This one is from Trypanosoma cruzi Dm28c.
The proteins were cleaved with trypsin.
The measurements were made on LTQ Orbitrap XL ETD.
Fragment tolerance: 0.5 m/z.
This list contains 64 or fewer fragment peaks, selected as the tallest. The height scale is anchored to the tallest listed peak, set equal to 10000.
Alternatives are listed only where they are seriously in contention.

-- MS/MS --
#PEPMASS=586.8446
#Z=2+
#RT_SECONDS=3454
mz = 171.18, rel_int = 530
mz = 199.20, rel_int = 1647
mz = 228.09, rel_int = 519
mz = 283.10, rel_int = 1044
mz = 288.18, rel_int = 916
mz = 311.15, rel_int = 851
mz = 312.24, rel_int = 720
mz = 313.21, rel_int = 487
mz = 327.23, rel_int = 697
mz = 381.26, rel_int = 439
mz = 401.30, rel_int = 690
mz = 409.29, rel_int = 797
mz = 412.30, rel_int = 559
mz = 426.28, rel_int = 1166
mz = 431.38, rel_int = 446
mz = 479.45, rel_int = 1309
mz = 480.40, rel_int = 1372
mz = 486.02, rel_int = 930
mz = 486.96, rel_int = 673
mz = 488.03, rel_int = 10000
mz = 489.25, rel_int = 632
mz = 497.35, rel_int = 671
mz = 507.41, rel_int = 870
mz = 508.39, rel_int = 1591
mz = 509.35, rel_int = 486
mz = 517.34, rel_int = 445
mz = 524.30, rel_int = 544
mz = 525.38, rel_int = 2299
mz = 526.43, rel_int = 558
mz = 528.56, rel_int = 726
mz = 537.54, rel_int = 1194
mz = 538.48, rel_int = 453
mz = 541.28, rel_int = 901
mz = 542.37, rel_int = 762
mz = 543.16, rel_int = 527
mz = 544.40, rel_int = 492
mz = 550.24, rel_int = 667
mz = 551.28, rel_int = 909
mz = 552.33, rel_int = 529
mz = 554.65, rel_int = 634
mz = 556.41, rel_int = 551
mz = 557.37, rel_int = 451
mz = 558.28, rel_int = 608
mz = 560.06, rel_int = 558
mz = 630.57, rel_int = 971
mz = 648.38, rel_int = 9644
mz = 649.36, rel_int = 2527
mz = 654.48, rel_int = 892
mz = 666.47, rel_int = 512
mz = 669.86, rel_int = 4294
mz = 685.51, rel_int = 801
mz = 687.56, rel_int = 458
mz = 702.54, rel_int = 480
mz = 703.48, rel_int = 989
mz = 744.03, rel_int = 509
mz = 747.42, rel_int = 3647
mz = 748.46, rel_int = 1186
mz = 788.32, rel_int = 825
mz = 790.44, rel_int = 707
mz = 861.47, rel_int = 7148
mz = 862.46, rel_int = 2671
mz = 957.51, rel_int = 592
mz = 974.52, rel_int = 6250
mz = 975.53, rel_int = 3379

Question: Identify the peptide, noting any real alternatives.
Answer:
1. VVLNVC(+57.02)SILR, probability 99%

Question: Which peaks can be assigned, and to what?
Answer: {"a2": 171.18, "b2": 199.20, "y2": 288.18, "b3": 312.24, "y3": 401.30, "b4-NH3": 409.29, "b4": 426.28, "y7++": 431.38, "y8++": 488.03, "a5": 497.35, "b5-H2O": 507.41, "b5-NH3": 508.39, "b5-NH3 13C": 509.35, "b5": 525.38, "b5 13C": 526.43, "y9++": 537.54, "y5": 648.38, "y5 13C": 649.36, "b6": 685.51, "y6": 747.42, "y6 13C": 748.46, "y7": 861.47, "y7 13C": 862.46, "y8-NH3": 957.51, "y8": 974.52, "y8 13C": 975.53}